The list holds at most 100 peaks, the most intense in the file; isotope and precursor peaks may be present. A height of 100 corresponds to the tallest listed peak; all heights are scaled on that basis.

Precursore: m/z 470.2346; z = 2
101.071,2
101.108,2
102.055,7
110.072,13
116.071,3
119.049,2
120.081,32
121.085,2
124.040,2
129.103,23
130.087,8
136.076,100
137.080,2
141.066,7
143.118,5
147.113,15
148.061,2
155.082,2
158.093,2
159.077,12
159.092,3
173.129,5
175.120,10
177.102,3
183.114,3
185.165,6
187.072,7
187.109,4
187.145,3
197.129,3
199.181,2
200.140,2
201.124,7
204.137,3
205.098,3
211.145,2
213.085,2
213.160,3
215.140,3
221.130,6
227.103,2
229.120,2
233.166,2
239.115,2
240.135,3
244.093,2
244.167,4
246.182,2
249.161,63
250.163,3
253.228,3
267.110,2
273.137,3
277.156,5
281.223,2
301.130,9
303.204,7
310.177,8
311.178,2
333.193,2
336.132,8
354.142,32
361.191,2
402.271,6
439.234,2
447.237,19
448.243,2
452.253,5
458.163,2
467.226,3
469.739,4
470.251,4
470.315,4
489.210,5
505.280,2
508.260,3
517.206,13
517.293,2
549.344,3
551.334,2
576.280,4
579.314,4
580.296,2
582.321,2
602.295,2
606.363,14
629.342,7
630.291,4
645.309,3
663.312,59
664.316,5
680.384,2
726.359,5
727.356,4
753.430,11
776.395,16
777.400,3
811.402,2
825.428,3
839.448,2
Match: YISEHYK, near certain, 98%
Modified residues: none | Calculated mass: 938.4498 Da | Cleavages seen: 6 of 6
Ion assignments: 101.108 [immonium K], 102.055 [immonium E], 110.072 [immonium H], 129.103 [y1-H2O], 130.087 [y1-NH3], 136.076 [immonium Y], 137.080 [immonium Y M+1], 147.113 [y1], 173.129 [internal-IS-CO], 183.114 [internal-IS-H2O], 201.124 [internal-IS], 239.115 [internal-EH-CO], 249.161 [a2], 250.163 [a2 M+1], 267.110 [internal-EH], 273.137 [internal-HY-CO], 277.156 [b2], 301.130 [internal-HY], 310.177 [y2], 311.178 [y2 M+1], 336.132 [internal-SEH-H2O], 354.142 [internal-SEH], 447.237 [y3], 448.243 [y3 M+1], 467.226 [internal-ISEH], 517.206 [internal-SEHY], 576.280 [y4], 602.295 [a5], 630.291 [b5], 663.312 [y5], 664.316 [y5 M+1], 776.395 [y6], 777.400 [y6 M+1]

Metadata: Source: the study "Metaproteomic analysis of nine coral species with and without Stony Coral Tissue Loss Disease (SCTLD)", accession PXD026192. Recorded for this sample: organism: Diploria labyrinthiformis; material: coral nubbin (tissue with skeleton). The protein sample was treated with trypsin for digestion. Acquisition was done on Orbitrap Fusion Lumos.